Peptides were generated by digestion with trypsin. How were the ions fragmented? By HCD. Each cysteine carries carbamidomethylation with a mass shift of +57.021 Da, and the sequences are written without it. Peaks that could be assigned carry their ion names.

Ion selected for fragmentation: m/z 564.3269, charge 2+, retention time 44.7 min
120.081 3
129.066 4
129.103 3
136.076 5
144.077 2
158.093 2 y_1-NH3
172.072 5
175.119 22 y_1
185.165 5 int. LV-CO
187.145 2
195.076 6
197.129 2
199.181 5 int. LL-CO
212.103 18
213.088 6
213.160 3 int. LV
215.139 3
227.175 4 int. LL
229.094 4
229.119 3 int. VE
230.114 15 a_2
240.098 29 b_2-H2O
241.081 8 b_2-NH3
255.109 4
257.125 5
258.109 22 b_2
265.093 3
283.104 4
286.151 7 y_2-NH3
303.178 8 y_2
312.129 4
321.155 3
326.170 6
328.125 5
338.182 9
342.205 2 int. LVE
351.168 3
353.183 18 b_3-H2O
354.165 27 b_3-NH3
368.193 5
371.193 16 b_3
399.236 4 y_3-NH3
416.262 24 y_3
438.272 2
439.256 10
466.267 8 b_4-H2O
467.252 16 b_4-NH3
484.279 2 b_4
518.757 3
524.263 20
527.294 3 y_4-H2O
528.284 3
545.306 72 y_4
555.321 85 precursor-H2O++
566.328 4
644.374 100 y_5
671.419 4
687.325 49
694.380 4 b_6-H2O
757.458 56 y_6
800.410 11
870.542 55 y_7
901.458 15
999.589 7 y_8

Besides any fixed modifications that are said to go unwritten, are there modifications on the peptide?
No, nothing to report.

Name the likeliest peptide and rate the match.
QELLVEIQR (firm)

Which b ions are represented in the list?
b2, b3 and b4.

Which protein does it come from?
Cytohesin-2 (CYTH2, Q99418), residues 27 to 35.

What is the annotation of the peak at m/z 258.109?
It is b_2 at m/z 258.109: the first 2 residues (QE), charge 1+.

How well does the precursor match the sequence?
Since the calculated m/z is 564.3246, the error works out to +4.1 ppm.